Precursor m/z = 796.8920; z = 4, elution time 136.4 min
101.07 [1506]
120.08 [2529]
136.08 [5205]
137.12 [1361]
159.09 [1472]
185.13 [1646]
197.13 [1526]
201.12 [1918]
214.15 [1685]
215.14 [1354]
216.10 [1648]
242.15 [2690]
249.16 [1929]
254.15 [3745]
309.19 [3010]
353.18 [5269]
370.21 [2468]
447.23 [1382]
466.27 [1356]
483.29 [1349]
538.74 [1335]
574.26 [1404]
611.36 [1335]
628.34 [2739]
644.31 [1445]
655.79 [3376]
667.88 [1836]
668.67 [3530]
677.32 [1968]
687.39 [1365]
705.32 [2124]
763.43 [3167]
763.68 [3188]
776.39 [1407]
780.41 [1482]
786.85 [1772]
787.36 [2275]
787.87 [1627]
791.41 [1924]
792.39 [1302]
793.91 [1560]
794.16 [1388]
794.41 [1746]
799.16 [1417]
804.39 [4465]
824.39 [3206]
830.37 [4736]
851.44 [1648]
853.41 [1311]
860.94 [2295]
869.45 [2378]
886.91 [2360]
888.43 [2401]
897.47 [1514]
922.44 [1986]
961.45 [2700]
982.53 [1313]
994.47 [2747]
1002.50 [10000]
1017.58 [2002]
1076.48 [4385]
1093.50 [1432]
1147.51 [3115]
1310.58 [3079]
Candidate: QLQLQGGSGLNTGSALSYVYAN[Deamidated]HFTEAGGSR
Posterior probability: 99%
PTMs: deamidation on N22
Calculated monoisotopic mass: 3183.5221 Da
Error: +5.3 ppm
Matched intensity: 55%
Bonds covered: 20 of 30
Species: Homo sapiens
Precursor neutral mass: 3183.539 Da
Fragment matches:
101.07 [1506] <a1>
120.08 [2529] <imm(F)>
136.08 [5205] <imm(Y)>
137.12 [1361] <unknown>
159.09 [1472] <unknown>
185.13 [1646] <int AL>
197.13 [1526] <unknown>
201.12 [1918] <int LS>
214.15 [1685] <a2>
215.14 [1354] <unknown>
216.10 [1648] <int NT>
242.15 [2690] <b2>
249.16 [1929] <unknown>
254.15 [3745] <unknown>
309.19 [3010] <unknown>
353.18 [5269] <b3-NH3>
370.21 [2468] <b3>
447.23 [1382] <y5>
466.27 [1356] <b4-NH3>
483.29 [1349] <b4>
538.74 [1335] <y10(2+)>
574.26 [1404] <y11(2+)>
611.36 [1335] <b5>
628.34 [2739] <unknown>
644.31 [1445] <y18(3+)>
655.79 [3376] <y12(2+)>
667.88 [1836] <unknown>
668.67 [3530] <unknown>
677.32 [1968] <y7>
687.39 [1365] <unknown>
705.32 [2124] <y13(2+)>
763.43 [3167] <unknown>
763.68 [3188] <unknown>
776.39 [1407] <unknown>
780.41 [1482] <unknown>
786.85 [1772] <y14(2+)>
787.36 [2275] <y14(2+) M+1>
787.87 [1627] <unknown>
791.41 [1924] <unknown>
792.39 [1302] <unknown>
793.91 [1560] <unknown>
794.16 [1388] <unknown>
794.41 [1746] <unknown>
799.16 [1417] <unknown>
804.39 [4465] <unknown>
824.39 [3206] <y8>
830.37 [4736] <y15(2+)>
851.44 [1648] <b9-H2O>
853.41 [1311] <unknown>
860.94 [2295] <unknown>
869.45 [2378] <b9>
886.91 [2360] <y16(2+)>
888.43 [2401] <unknown>
897.47 [1514] <unknown>
922.44 [1986] <y17(2+)>
961.45 [2700] <y9>
982.53 [1313] <b10>
994.47 [2747] <y19(2+)>
1002.50 [10000] <unknown>
1017.58 [2002] <unknown>
1076.48 [4385] <y10>
1093.50 [1432] <y21-NH3(2+)>
1147.51 [3115] <y11>
1310.58 [3079] <y12>

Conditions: In terms of species, the sample is from Homo sapiens. The sample: material: prostate tissue, FFPE radical prostatectomy; extract: whole cell protein extract, FASP digest; method: super-SILAC spike-in, SAX fractionation, Q Exactive. Digestion of the proteins employed trypsin. Fragmented by HCD.